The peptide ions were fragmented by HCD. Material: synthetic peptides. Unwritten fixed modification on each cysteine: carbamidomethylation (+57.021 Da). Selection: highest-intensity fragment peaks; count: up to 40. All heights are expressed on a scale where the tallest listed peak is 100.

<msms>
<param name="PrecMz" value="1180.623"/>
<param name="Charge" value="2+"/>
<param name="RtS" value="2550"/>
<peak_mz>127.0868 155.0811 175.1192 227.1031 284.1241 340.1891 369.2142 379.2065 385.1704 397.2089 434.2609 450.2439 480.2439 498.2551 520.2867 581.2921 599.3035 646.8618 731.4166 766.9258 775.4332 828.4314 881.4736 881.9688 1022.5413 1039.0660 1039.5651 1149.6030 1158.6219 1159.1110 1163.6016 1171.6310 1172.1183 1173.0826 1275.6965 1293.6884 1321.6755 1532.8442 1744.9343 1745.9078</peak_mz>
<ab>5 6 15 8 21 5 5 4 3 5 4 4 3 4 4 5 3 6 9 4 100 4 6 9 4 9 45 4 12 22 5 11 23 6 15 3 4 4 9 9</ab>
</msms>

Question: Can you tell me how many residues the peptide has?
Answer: Length: 23 residues.

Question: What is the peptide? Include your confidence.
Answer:
  GPELTTPDSGLPRPPNPALAGFR (0.99)

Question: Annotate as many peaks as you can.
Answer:
y_1: 175.1192
y_3: 379.2065
y_4: 450.2439
y_7: 731.4166
y_10: 1039.5651
y_12++: 646.8618
y_15++: 775.4332
y_17++: 881.4736
y_20++: 1039.0660
b_2: 155.0811
b_3: 284.1241
b_4: 397.2089
b_5: 498.2551
b_6: 599.3035
b_13: 1321.6755
y_8-NH3: 828.4314
y_10-NH3: 1022.5413
y_12-NH3: 1275.6965
y_15-NH3: 1532.8442
y_15-NH3++: 766.9258
y_17-NH3: 1744.9343
b_5-H2O: 480.2439
b_6-H2O: 581.2921
a_2: 127.0868
a_4: 369.2142
precursor-H2O++: 1171.6310
precursor-NH3++: 1172.1183
PE internal: 227.1031
PEL internal: 340.1891
y_17++ 13C: 881.9688

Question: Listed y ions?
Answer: y1, y3, y4, y7, y10, y12, y15, y17 and y20.

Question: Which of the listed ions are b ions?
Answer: b2, b3, b4, b5, b6 and b13.

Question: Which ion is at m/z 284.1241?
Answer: m/z 284.1241 = b_3; the first 3 residues (GPE), charge 1+.

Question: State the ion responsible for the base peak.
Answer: The peak at m/z 775.4332 is y_15++: the last 15 residues (SGLPRPPNPALAGFR), charge 2+.